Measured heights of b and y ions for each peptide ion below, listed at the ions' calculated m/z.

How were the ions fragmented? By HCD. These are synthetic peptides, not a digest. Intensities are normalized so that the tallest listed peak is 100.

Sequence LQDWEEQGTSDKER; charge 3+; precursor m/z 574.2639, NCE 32
175.119 23 y1
242.150 34 b2
304.162 6 y2
357.177 16 b3
396.696 5 y7 2+
432.257 17 y3
460.725 8 y8 2+
525.247 20 y9 2+
547.283 9 y4
589.768 28 y10 2+
634.315 16 y5
682.807 35 y11 2+
735.363 12 y6
740.321 100 y12 2+
792.385 44 y7
804.350 21 y13 2+
920.443 20 y8
1049.486 13 y9
1178.528 11 y10

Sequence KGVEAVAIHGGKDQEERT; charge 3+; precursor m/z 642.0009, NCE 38
120.066 7 y1
186.124 16 b2
276.167 14 y2
285.192 9 b3
405.209 30 y3
485.272 13 b5
510.241 10 y9 2+
578.771 76 y10 2+
584.340 15 b6
635.313 7 y11 2+
655.377 22 b7
662.310 50 y5
670.831 17 y12 2+
720.365 11 y13 2+
755.884 8 y14 2+
768.461 20 b8
777.337 24 y6
820.405 10 y15 2+
898.450 20 y17 2+
905.432 8 y7
962.454 26 y8
1019.475 100 y9
1156.534 56 y10
1269.618 7 y11
1340.655 9 y12

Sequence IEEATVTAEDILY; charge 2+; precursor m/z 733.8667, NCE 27
182.081 57 y1
243.134 16 b2
295.165 68 y2
544.261 10 b5
643.330 47 b6
744.377 16 b7
815.415 14 b8
1059.484 100 b10
1172.568 25 b11

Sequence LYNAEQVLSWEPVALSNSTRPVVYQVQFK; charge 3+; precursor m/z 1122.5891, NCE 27
277.155 20 b2
294.181 20 y2
391.198 36 b3
422.240 9 y3
462.235 21 b4
591.277 22 b5
719.336 21 b6
818.404 42 b7
826.941 10 y14 2+
883.483 12 y15 2+
911.499 11 y7
919.002 16 y16 2+
931.488 24 b8
1017.063 97 y18 2+
1081.584 58 y19 2+
1174.624 40 y20 2+
1218.140 73 y21 2+
1274.682 100 y22 2+
1324.216 26 y23 2+
1333.642 10 b11
1388.245 15 y24 2+
1452.766 15 y25 2+
1472.764 11 b26 2+

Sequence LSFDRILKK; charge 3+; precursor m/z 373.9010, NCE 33
147.113 100 y1
201.123 10 b2
275.208 30 y2
329.242 6 y5 2+
386.756 4 y6 2+
388.292 4 y3
460.290 21 y7 2+
503.806 61 y8 2+
619.320 41 b5
657.477 7 y5
732.404 58 b6
772.504 18 y6
919.572 3 y7

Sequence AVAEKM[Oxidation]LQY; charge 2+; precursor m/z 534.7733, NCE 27
171.113 79 b2
182.081 61 y1
242.150 15 b3
310.140 8 y2
323.665 1 b6 2+
371.193 4 b4
380.207 3 b7 2+
414.202 1 y6 2+
444.236 8 b8 2+
449.721 14 y7 2+
499.287 4 b5
570.259 5 y4
646.323 13 b6
698.354 19 y5
759.407 24 b7
827.397 20 y6
887.466 20 b8
898.434 100 y7
997.502 2 y8